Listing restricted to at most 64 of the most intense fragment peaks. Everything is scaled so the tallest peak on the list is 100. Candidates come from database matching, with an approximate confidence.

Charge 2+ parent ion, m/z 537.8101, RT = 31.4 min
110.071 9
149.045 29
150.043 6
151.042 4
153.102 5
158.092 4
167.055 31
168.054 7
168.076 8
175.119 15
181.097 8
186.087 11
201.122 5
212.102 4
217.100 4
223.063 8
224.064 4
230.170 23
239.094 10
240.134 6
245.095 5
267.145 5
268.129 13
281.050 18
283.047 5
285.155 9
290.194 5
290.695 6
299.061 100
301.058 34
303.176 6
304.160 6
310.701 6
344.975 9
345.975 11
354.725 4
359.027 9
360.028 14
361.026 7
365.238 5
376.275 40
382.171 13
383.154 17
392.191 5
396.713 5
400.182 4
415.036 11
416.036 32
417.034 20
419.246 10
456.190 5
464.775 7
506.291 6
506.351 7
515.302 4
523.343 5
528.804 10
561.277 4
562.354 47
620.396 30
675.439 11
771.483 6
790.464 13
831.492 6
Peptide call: QGVDIWK[TMT6plex] 99%
Modified residues: a TMT 6/10/11-plex tag on K7; Formula: C47[13C]4H80N11[15N]O13; Calculated mass: 1073.6072 Da; Share of listed intensity explained: 30%; Bonds covered: 5 of 6; Protein match: DUF296 domain-containing protein (DQK91_12945, A0A6P1ZEI9); Residues the ladder does not order: Q1-G2
Fragment matches: 376.275 -> y1; 562.354 -> y2; 675.439 -> y3; 790.464 -> y4; 186.087 -> b2; 285.155 -> b3; 400.182 -> b4; 464.775 -> y6-H2O++; 168.076 -> b2-H2O; 267.145 -> b3-H2O; 268.129 -> b3-NH3; 382.171 -> b4-H2O; 383.154 -> b4-NH3; 158.092 -> a2; 528.804 -> precursor-H2O++; 230.170 -> cleaved tag

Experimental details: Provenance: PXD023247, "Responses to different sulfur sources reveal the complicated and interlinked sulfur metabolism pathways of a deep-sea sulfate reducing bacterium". Sample source (organism): Oceanidesulfovibrio marinus. Sample details: run type: fraction series; strain: CS1; material: cells. Digestion was done with trypsin. Fragmentation by HCD; spectra measured on Q Exactive Plus.